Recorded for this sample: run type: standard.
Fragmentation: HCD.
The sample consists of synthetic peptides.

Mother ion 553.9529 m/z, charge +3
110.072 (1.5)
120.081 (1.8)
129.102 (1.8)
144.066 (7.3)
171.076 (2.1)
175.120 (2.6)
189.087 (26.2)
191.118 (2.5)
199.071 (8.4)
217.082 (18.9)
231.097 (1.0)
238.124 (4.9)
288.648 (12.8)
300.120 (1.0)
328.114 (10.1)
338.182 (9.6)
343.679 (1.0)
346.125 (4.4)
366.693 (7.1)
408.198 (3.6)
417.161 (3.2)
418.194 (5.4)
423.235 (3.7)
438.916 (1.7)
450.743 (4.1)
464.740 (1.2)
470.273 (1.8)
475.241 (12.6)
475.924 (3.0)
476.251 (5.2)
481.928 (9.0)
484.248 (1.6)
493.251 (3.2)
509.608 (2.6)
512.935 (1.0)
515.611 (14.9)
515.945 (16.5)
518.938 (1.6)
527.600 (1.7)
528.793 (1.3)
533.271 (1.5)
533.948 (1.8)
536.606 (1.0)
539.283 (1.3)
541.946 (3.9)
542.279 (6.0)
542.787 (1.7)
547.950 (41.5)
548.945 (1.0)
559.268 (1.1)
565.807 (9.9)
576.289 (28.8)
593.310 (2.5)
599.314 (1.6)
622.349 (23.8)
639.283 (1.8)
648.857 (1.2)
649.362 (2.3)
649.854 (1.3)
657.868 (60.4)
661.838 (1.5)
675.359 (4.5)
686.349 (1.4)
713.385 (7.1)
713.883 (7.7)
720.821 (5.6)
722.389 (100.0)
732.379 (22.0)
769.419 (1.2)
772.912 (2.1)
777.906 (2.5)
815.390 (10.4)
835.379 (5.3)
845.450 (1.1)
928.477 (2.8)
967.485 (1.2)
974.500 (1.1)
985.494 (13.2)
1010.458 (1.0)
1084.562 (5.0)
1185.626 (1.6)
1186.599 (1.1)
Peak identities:
175.120,y1 +R
338.182,y2 +Y
475.241,y3 +H
238.124,y3 2+
576.289,y4 +T
288.648,y4 2+
675.359,y5 +V
732.379,y6 +G
366.693,y6 2+
423.235,y7 2+ +L
974.500,y8 +E
565.807,y9 2+ +R
622.349,y10 2+ +L
657.868,y11 2+ +A
438.916,y11 3+
722.389,y12 2+ +E
481.928,y12 3+
772.912,y13 2+ +T
515.611,y13 3+
217.082,b2 +DT
346.125,b3 +E
417.161,b4 +A
686.349,b6 +LR
343.679,b6 2+
815.390,b7 +E
408.198,b7 2+
928.477,b8 +L
464.740,b8 2+
985.494,b9 +G
493.251,b9 2+
1084.562,b10 +V
542.787,b10 2+
593.310,b11 2+ +T
661.838,b12 2+ +H
559.268,y4-NH3
648.857,y11-H2O 2+
713.385,y12-H2O 2+
713.883,y12-NH3 2+
199.071,b2-H2O
328.114,b3-H2O
967.485,b9-H2O
484.248,b9-H2O 2+
189.087,a2
547.950,precursor-H2O 3+
231.097,internal-TE
470.273,internal-EALR
110.072,immonium H
515.945,y13 3+ isotope
Peptide call: DTEALRELGVTHYR
Confidence in the match: 99%
Mods: none
Calculated monoisotopic mass: 1658.8376 Da
Precursor error: -0.5 ppm
Matched intensity: 86%
Bonds covered: 13 of 13